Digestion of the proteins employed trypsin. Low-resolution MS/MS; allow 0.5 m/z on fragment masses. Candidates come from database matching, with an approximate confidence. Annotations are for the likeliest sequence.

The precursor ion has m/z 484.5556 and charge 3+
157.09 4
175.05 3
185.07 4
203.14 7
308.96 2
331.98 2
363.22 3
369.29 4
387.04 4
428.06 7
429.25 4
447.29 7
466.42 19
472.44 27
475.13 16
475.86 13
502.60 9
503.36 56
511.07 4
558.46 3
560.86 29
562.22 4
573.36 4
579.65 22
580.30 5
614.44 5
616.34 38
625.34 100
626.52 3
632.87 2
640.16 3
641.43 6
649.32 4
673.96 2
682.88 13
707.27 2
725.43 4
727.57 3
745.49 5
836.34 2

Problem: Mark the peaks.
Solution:
- y4, 502.60
- y5, 616.34
- y6, 745.49
- y8²⁺, 503.36
- y9²⁺, 560.86
- y10²⁺, 625.34
- y11²⁺, 682.88
- b2, 203.14
- b4, 447.29
- b6, 707.27
- b7, 836.34
- b8²⁺, 475.86
- b11²⁺, 649.32
- b2-H2O, 185.07
- a2, 175.05

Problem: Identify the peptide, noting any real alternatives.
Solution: SDEDPYENPHIK[+8.0142] (0.99)

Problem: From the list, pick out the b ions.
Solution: b2, b4, b6, b7, b8 and b11.

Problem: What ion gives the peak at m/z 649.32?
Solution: At m/z 649.32: b11²⁺, corresponding to the first 11 residues (SDEDPYENPHI), charge 2+.